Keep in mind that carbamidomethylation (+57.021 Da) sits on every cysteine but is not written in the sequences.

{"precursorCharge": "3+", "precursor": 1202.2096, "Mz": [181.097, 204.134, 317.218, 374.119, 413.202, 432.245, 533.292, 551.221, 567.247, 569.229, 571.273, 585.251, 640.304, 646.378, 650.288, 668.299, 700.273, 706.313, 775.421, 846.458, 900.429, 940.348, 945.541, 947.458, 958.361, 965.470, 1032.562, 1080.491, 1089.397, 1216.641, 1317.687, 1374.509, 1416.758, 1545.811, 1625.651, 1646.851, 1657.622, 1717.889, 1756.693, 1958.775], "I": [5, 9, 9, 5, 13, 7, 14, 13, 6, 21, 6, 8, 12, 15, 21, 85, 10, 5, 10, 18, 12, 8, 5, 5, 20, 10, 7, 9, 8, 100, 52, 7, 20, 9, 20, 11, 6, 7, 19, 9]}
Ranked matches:
1. TGDHSAVPTVDGDDEEMMATEVTPSSVAELTDLGK	near certain, 99%
Formula: C148H238N38O62S2
Monoisotopic mass: 3603.6080 Da
Matched intensity: 86%
Cleavages seen: 20 of 34
Precursor neutral mass: 3603.607 Da
Fragment annotation: 204.134 y2, 317.218 y3, 374.119 int. DEE, 413.202 int. PTVD, 432.245 y4, 533.292 y5, 551.221 b6-H2O, 569.229 b6, 571.273 int. PSSVAE, 585.251 int. PTVDGD, 640.304 a7, 646.378 y6, 650.288 b7-H2O, 668.299 b7, 775.421 y7, 846.458 y8, 947.458 b10-H2O, 965.470 b10, 1032.562 y10, 1080.491 b11, 1216.641 y12, 1317.687 y13, 1416.758 y14, 1545.811 y15, 1625.651 b16, 1646.851 y16, 1717.889 y17, 1756.693 b17, 1958.775 b19

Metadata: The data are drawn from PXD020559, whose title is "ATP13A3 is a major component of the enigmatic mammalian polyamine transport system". The sample material stems from Cricetulus griseus. The study asks why mutant Chinese hamster ovary cells (CHO-MG) take up less polyamine and resist the polyamine synthesis inhibitor MGBG. Label-free membrane proteomics compared four biological replicates each of wild-type CHO and CHO-MG cells, alongside genome sequencing and knockdown or complementation of ATP13A3. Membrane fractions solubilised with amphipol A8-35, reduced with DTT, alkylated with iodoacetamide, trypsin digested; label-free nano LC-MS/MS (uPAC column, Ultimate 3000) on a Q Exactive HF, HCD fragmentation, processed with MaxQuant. Sample details: strain: CHO cells; material: cells; extract: membrane fraction. Proteolysis: trypsin. Measurements were performed with Q Exactive HF as the instrument. Note that fragments of known charge are reported as if singly charged.